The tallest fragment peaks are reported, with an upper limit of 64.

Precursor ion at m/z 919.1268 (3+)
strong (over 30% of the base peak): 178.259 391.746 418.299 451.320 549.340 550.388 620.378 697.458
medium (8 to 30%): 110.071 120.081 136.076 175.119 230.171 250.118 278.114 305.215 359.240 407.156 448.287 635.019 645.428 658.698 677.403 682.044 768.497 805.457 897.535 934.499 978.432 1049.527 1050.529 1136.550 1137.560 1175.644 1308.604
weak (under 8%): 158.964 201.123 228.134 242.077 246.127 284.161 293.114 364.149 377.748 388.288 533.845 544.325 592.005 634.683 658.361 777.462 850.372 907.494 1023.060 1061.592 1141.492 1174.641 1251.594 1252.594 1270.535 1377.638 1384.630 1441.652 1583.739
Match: (+304.21)-LMAGQEDSN(+0.98)GC(+57.02)INYEAFVK(+304.21) [strong]
Precursor mass error: +3.5 ppm
Intensity explained: 63%
Bond coverage: 16 of 18
Protein match: Myosin light chain 3 (Myl3, P09542)
Location: 181-199
Assignments:
mz,ion
451.320,y1 +K(+304.21)
550.388,y2 +V
697.458,y3 +F
768.497,y4 +A
897.535,y5 +E
1174.641,y7 +NY
418.299,b1 +(+304.21)-L
549.340,b2 +M
620.378,b3 +A
677.403,b4 +G
805.457,b5 +Q
934.499,b6 +E
1049.527,b7 +D
1136.550,b8 +S
1251.594,b9 +N(+0.98)
1308.604,b10 +G
777.462,a5
228.134,internal-IN
250.118,internal-NY-CO
278.114,internal-NY
293.114,internal-YE
364.149,internal-YEA
407.156,internal-NYE
120.081,imm F
136.076,imm Y
305.215,intact tag
1050.529,b7 isotope
1175.644,y7 isotope
1252.594,b9 isotope

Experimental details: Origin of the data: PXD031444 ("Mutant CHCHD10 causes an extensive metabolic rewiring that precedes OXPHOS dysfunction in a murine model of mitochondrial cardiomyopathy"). The sample material stems from Mus musculus. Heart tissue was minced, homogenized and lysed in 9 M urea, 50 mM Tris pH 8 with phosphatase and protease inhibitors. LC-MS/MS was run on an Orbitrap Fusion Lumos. Conditions of this sample: material: heart. The peptides come from proteins digested with trypsin. Acquisition: HCD on Orbitrap Fusion Lumos.